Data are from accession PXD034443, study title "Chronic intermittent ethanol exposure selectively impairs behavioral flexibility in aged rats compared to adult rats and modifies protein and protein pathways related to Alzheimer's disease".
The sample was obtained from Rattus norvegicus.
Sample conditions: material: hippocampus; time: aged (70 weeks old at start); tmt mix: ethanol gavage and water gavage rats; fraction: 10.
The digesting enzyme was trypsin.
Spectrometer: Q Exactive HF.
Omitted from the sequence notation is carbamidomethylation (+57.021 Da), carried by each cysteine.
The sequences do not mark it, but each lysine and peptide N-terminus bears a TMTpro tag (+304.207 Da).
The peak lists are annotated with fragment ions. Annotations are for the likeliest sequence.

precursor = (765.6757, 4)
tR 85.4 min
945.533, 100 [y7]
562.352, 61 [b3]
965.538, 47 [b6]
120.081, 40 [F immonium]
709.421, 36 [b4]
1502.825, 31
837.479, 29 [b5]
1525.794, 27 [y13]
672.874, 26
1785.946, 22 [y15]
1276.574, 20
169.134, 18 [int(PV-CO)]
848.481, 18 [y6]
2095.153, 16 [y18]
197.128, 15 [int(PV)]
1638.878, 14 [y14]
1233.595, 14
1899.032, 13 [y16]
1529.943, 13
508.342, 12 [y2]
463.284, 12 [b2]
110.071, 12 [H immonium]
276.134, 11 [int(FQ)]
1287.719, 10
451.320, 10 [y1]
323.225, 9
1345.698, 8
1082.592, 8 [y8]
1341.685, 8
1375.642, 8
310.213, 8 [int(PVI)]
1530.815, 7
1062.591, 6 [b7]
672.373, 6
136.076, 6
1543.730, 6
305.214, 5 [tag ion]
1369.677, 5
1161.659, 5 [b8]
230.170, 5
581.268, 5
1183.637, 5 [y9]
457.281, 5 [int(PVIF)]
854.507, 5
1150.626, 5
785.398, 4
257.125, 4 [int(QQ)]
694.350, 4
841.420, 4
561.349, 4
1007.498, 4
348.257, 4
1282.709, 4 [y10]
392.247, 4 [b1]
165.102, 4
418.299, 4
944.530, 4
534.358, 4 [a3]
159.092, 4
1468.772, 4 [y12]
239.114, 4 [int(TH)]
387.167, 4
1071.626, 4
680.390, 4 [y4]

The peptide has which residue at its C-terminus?
Lysine, written K.

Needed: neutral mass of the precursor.
Neutral mass = 4 × (m/z − 1.00728) = 3058.674 Da.

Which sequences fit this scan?
SAVFQQPVIFLGADVTHPPAGDGK
Chance of being right: 99%

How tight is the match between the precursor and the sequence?
Computed m/z 765.6757, giving 0.0 ppm error.